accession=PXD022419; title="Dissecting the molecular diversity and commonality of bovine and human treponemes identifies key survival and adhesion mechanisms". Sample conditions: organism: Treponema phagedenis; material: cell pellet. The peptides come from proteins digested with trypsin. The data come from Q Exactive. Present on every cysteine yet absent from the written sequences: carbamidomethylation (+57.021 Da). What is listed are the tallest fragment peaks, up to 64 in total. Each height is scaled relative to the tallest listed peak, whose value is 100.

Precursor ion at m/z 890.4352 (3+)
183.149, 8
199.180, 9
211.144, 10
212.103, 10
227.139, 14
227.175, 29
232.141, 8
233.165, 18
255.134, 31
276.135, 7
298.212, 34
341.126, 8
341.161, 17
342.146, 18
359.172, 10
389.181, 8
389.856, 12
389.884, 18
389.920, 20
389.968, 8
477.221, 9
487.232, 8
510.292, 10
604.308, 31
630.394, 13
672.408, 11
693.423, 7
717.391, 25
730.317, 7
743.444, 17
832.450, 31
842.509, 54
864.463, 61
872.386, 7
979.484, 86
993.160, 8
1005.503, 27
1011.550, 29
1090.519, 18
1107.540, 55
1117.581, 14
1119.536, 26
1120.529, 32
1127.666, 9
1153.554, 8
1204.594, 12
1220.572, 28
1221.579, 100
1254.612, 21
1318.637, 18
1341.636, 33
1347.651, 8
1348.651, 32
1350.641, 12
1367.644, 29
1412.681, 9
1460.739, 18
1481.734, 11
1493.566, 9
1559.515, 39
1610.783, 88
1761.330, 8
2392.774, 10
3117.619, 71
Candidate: NPFQLDSKEPTASFQDFINSEVR (99%)
Elemental formula: C118H177N31O40 | Mass error: +2.6 ppm | Cleavages seen: 13 of 22 | Neutral mass: 2668.284 Da
Explained peaks: b2+ (212.103); b3-H2O+ (341.161); b3-NH3+ (342.146); b3+ (359.172); b4+ (487.232); y5+ (604.308); y6+ (717.391); y7+ (864.463); y8+ (979.484); b19++ (1090.519); y9+ (1107.540); y10+ (1254.612); y11+ (1341.636); y12+ (1412.681); y14+ (1610.783)